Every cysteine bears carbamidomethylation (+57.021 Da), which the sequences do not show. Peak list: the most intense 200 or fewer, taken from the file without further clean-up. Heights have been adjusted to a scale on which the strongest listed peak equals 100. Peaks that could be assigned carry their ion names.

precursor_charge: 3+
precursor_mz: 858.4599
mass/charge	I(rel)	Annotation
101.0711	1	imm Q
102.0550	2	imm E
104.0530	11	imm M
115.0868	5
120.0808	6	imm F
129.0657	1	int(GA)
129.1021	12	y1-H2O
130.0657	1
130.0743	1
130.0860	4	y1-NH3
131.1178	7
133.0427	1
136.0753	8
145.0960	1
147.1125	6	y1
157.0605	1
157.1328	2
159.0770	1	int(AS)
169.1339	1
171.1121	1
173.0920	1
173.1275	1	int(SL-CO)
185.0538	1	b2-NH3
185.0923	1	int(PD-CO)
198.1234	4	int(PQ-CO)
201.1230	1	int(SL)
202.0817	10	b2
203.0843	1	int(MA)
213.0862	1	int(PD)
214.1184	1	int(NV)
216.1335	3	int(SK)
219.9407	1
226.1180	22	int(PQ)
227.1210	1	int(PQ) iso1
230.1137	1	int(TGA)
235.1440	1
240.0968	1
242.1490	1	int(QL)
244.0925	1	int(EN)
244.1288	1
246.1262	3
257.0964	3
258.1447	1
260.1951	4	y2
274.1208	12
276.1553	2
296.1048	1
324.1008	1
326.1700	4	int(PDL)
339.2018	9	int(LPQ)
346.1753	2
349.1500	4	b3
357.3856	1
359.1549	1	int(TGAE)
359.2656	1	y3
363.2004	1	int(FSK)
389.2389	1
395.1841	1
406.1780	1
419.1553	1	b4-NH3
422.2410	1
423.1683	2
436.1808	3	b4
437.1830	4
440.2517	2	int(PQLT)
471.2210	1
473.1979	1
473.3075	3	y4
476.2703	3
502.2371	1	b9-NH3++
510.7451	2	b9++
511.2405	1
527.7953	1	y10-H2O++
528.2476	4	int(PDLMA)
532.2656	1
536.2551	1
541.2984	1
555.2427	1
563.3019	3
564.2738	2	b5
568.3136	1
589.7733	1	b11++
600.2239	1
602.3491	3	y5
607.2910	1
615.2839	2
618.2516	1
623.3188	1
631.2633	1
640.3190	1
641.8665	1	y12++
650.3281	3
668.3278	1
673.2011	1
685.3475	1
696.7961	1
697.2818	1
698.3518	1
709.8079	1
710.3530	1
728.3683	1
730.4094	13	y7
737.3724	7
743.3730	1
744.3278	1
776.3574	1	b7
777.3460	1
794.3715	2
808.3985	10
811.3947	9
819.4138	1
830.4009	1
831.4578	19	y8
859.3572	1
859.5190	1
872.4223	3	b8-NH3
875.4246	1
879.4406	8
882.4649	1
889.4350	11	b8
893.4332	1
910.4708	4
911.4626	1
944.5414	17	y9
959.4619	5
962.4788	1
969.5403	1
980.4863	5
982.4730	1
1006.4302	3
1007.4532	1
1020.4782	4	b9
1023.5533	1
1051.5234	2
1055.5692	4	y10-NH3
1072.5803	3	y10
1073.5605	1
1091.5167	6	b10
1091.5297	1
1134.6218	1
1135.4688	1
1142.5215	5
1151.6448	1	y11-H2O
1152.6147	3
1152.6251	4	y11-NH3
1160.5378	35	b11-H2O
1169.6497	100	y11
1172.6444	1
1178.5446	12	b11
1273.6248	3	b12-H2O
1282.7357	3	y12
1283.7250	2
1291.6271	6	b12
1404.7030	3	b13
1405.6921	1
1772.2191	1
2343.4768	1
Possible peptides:
1. SNFSKPDLMASLLPQLTGAENVLK (secure)
Precursor error: +0.3 ppm; Share of listed intensity explained: 67%; Backbone bonds with an ion: 20 of 23; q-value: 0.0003; Protein match: Nck-associated protein 1-like (NCKAP1L, P55160); Protein positions: 883-906; Taxon: Homo sapiens; Observed mass: 2572.358 Da; Order taken from the database: S1-N2, P6-D7, G18-A19

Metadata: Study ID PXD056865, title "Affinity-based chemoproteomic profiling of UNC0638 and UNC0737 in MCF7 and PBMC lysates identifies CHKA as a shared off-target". Species of origin: Homo sapiens. Recorded for this sample: strain: peripheral blood mononuclear cells; material: whole cell lysate; extract: affinity pull-down on immobilised UNC0965 (biotinylated UNC0638). Protease for the digest: trypsin. Which instrument? Q Exactive. Charge deconvolution was applied to those fragments whose charge was readable.